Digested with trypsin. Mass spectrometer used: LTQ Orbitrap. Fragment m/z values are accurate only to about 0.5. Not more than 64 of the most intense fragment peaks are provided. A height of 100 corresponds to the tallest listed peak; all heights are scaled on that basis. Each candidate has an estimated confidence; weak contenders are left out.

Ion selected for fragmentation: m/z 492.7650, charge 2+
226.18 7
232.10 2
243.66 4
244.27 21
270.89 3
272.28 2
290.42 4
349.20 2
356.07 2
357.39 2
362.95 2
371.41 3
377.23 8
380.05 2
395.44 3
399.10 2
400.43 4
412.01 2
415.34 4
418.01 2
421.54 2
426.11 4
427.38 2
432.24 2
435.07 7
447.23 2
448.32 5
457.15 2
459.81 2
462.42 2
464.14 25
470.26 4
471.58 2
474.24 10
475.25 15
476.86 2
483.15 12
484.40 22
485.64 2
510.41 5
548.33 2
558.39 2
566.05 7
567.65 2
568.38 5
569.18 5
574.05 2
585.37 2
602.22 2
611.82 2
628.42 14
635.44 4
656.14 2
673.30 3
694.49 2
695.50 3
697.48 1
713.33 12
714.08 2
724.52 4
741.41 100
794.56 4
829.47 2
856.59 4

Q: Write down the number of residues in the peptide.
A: The peptide is 8 residues long.

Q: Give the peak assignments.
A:
* 244.27 = y2
* 357.39 = y3
* 585.37 = y5
* 400.43 = b3
* 628.42 = b5
* 741.41 = b6
* 226.18 = y2-H2O
* 568.38 = y5-NH3
* 724.52 = b6-NH3

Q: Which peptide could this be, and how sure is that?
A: RNENNIPK, 95%